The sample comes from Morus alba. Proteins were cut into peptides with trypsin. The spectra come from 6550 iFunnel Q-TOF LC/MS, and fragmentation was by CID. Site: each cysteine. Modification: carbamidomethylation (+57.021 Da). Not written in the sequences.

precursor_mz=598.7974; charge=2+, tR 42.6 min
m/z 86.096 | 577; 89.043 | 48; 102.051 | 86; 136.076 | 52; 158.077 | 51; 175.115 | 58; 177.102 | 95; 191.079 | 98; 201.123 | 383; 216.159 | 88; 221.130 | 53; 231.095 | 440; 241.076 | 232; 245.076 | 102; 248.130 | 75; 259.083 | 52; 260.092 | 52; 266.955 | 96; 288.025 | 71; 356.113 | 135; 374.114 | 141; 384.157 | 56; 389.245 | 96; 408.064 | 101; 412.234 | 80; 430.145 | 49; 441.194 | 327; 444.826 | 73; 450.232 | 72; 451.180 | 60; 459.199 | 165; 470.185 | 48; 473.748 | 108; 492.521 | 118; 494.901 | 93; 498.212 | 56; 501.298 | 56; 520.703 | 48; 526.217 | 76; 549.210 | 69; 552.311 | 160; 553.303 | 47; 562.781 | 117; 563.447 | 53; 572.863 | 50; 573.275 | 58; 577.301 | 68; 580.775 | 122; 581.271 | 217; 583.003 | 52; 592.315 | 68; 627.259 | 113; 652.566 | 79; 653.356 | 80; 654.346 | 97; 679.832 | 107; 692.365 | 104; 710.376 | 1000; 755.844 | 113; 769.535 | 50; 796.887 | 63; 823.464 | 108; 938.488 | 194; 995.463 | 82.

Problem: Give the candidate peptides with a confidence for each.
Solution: EEDIGTYTIR
Match confidence: near certain, 99%
Other candidates: none close

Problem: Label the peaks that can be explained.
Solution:
| m/z | ion |
|---|---|
| 86.096 | immonium L/I |
| 136.076 | immonium Y |
| 175.115 | y1 |
| 231.095 | a2 |
| 241.076 | b2-H2O |
| 245.076 | int. ED |
| 374.114 | b3 |
| 389.245 | y3 |
| 412.234 | y7^2+ |
| 526.217 | b5-H2O |
| 552.311 | y4 |
| 627.259 | b6-H2O |
| 653.356 | y5 |
| 692.365 | y6-H2O |
| 710.376 | y6 |
| 823.464 | y7 |
| 938.488 | y8 |